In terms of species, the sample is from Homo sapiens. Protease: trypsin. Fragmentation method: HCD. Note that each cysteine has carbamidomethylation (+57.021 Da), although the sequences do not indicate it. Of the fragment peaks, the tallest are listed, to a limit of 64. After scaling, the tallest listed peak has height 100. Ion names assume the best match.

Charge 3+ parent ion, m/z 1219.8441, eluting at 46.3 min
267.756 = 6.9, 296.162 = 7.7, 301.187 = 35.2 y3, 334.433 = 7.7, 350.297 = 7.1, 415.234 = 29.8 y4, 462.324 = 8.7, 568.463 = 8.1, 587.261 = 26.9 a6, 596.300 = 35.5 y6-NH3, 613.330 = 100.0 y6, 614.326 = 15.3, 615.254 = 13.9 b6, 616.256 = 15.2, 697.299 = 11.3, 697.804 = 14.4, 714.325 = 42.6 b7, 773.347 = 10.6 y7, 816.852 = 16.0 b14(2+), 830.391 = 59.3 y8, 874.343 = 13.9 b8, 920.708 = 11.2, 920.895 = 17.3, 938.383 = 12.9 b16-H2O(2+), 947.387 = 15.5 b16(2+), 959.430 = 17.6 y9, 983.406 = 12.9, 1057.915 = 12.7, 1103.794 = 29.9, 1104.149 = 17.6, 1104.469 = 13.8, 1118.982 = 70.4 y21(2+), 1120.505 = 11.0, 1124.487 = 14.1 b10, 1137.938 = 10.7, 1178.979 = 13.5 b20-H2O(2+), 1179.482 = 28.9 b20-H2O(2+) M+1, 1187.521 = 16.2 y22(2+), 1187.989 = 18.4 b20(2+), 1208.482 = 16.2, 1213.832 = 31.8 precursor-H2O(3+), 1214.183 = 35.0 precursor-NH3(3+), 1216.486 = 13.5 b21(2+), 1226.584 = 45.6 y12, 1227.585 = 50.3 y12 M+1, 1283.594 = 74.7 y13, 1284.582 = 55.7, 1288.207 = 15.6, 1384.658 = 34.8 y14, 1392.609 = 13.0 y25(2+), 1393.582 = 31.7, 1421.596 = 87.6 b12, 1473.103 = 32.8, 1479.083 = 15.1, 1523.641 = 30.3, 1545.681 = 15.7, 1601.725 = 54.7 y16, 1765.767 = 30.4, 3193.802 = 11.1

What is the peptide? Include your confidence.
- YADAGHVCHLCHPNCTYGCTGPGLEGCPTNGPK [confident]

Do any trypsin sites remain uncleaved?
Missed sites: 0.

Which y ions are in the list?
y3, y4, y6, y7, y8, y9, y12, y13, y14, y16, y21, y22 and y25.

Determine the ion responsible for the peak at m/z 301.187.
m/z 301.187: y3, the last 3 residues (GPK), charge 1+.